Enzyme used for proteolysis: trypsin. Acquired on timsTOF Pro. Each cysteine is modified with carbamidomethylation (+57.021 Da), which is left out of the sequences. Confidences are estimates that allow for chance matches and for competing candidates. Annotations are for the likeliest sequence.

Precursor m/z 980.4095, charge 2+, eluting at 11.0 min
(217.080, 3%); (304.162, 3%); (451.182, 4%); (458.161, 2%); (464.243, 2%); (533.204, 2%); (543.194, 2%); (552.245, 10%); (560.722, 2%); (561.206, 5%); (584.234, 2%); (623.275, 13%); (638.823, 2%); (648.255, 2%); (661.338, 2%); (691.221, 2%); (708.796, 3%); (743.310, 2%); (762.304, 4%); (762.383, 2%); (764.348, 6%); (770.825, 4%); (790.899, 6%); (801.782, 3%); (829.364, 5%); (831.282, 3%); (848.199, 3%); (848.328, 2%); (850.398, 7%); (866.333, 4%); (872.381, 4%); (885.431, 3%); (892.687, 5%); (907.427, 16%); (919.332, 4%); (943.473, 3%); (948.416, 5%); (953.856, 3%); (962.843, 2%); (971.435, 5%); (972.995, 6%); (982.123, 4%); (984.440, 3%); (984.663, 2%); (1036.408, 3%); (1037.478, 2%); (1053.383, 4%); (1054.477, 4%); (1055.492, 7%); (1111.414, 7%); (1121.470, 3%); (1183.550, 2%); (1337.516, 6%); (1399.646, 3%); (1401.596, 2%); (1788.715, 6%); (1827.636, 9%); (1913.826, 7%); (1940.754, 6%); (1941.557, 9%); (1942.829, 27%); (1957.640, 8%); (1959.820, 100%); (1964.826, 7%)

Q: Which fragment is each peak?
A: y2 = 304.16, y4 = 552.25, y5 = 623.28, y8 = 850.40, y9 = 907.43, y11 = 1183.55, y14(2+) = 764.35, y16(2+) = 872.38, b2 = 217.08, b5 = 561.21, b6 = 648.26, b9 = 1053.38, y10-17 = 1037.48, b5-18 = 543.19, parent-64(2+) = 948.42, parent = 1959.82

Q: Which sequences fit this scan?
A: SESEQSEEFGGGIATM(ox)ER
Chance of being right: 99%
Alternatives: -

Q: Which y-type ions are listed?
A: y2, y4, y5, y8, y9, y11, y14 and y16.

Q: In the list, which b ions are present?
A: b2, b5, b6 and b9.

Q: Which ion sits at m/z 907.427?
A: At m/z 907.427: y9, corresponding to the last 9 residues (GGGIATMER), charge 1+.